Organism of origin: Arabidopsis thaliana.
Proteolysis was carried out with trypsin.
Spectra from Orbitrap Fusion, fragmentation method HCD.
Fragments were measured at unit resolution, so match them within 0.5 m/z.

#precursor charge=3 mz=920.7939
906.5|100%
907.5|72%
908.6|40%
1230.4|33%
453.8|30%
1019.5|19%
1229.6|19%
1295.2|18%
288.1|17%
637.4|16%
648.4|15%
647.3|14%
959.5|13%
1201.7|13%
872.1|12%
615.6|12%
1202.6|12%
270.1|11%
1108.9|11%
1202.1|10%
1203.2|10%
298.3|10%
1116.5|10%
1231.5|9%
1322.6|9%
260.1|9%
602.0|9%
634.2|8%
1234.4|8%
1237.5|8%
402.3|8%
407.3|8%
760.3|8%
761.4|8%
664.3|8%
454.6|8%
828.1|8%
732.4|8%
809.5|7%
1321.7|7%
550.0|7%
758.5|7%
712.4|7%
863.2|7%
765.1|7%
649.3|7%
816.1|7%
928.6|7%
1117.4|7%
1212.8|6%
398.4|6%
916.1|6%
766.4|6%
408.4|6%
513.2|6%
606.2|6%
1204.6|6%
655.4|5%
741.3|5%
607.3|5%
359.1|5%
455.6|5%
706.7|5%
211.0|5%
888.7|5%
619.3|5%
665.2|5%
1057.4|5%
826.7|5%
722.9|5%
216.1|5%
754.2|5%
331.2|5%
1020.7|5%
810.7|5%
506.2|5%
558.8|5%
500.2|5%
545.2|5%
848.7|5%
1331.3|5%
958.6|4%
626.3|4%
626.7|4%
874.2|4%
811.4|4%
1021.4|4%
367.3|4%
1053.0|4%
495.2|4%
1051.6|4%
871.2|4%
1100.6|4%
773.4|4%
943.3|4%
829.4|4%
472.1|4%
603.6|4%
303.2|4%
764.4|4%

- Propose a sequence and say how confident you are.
  TADAGENWDRIPLSSQLPGDMVFIK
Reliability: 99%

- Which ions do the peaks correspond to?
  260.1 (y2 or a3), 270.1 (b3-H2O), 288.1 (b3), 407.3 (y3), 453.8 (y8 2+), 545.2 (b6), 615.6 (b11 2+), 637.4 (y5), 766.4 (y14 2+), 809.5 (y7), 906.5 (y8), 907.5 (y8 isotope), 958.6 (y17 2+), 1019.5 (y9), 1020.7 (y9 isotope), 1051.6 (y18 2+), 1108.9 (y19 2+), 1116.5 (b10), 1117.4 (b10 isotope), 1201.7 (y21 2+), 1229.6 (b11), 1321.7 (y12)

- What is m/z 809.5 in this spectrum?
  For m/z 809.5, the assignment is y7: the last 7 residues (GDMVFIK), charge 1+.

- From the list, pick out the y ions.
  y3, y5, y7, y8, y9, y12, y14, y17, y18, y19 and y21.